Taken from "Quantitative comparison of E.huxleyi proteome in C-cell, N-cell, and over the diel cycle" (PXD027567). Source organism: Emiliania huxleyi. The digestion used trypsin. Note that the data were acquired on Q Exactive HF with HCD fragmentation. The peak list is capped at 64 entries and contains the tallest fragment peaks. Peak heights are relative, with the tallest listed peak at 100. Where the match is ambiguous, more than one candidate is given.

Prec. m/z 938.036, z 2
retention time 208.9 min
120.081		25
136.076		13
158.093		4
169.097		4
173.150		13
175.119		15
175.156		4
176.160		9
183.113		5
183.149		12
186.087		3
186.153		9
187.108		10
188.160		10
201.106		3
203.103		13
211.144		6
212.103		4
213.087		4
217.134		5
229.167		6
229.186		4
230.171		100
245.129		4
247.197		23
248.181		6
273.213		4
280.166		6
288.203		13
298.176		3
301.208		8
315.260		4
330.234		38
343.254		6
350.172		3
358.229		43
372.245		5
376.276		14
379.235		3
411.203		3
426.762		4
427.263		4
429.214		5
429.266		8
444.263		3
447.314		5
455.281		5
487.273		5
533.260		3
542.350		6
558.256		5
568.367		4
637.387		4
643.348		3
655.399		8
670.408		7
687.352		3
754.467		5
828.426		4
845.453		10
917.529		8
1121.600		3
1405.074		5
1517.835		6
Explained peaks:
| m/z | ion |
|---|---|
| 175.119 | y(1) +R |
| 288.203 | y(2) +I |
| 845.453 | y(7) |
| 1121.600 | y(9) +YI |
| 1517.835 | y(13) |
| 358.229 | b(1) +(+229.16)-Q |
| 455.281 | b(2) +P |
| 568.367 | b(3) +I |
| 655.399 | b(4) +S |
| 754.467 | b(5) +V |
| 917.529 | b(6) +Y |
| 158.093 | y(1)-NH3 |
| 828.426 | y(7)-NH3 |
| 637.387 | b(4)-H2O |
| 330.234 | a(1) |
| 280.166 | internal PIS-H2O |
| 298.176 | internal PIS |
| 350.172 | internal SVY |
| 429.214 | internal PPFS |
| 558.256 | internal PPFSE |
| 120.081 | imm(F) |
| 136.076 | imm(Y) |
| 230.171 | tag ion |
Interpretation: (+229.16)-QPISVYIPPFSEIR (very high, 99%)
Modifications: a TMT 6/10/11-plex tag on the N-terminus
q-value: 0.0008
Stretches of unproven order: P8-E12